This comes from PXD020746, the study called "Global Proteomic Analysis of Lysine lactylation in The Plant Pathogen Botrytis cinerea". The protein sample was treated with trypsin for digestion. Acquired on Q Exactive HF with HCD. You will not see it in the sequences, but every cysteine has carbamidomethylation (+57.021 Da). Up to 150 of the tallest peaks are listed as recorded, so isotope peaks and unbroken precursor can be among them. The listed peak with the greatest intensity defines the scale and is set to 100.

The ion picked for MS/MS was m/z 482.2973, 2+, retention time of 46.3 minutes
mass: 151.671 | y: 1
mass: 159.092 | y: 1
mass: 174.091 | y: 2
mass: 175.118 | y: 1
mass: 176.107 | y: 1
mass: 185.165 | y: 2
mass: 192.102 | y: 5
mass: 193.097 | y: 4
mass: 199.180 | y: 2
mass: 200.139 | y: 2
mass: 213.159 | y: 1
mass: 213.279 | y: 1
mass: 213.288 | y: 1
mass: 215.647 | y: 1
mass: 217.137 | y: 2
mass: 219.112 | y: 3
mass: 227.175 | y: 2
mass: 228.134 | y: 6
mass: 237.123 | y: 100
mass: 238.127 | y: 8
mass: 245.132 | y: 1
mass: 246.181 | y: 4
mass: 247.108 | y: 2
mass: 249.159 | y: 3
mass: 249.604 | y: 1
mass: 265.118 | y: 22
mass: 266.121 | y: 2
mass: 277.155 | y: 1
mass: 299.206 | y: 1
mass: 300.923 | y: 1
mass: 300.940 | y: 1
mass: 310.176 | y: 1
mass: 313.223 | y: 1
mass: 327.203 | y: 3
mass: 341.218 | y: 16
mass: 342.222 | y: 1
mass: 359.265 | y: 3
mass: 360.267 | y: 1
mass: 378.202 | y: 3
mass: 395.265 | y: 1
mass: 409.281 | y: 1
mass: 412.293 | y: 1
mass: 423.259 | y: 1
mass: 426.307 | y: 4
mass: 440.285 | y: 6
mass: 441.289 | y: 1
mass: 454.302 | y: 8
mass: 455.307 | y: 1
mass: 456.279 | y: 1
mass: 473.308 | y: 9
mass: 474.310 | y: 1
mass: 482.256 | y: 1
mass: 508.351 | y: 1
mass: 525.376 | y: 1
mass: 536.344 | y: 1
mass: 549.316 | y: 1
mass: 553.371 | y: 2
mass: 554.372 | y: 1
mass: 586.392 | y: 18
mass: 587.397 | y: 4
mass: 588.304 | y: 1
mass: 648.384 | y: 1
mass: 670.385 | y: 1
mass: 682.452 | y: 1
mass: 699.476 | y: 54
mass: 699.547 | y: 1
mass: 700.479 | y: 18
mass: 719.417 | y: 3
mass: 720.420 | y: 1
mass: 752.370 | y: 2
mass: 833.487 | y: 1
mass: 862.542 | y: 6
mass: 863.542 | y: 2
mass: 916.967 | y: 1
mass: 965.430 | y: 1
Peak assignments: 246.181 -> y2+ | 359.265 -> y3+ | 473.308 -> y4+ | 586.392 -> y5+ | 699.476 -> y6+ | 862.542 -> y7+ | 265.118 -> b2+ | 378.202 -> b3+ | 456.279 -> y4-NH3+ | 682.452 -> y6-NH3+ | 423.259 -> y7-NH3++ | 247.108 -> b2-H2O+ | 588.304 -> b5-NH3+ | 237.123 -> a2+ | 185.165 -> int. LV-CO | 199.180 -> int. LL-CO | 200.139 -> int. LN-CO | 213.159 -> int. LV | 227.175 -> int. LL | 228.134 -> int. LN | 249.159 -> int. YL-CO | 277.155 -> int. YL | 327.203 -> int. NLV | 341.218 -> int. LLN | 440.285 -> int. LNLV | 454.302 -> int. LLNL | 238.127 -> a2+ 13C | 266.121 -> b2+ 13C | 342.222 -> int. LLN 13C | 360.267 -> y3+ 13C | 441.289 -> int. LNLV 13C | 455.307 -> int. LLNL 13C | 474.310 -> y4+ 13C | 587.397 -> y5+ 13C | 700.479 -> y6+ 13C | 863.542 -> y7+ 13C
Top hit: TYLLNLVK, high
Theoretical neutral mass: 962.5801 Da
Precursor mass error: -0.0 ppm
Share of listed intensity explained: 86%
Bonds covered: 6 of 7
Measured neutral mass: 962.580 Da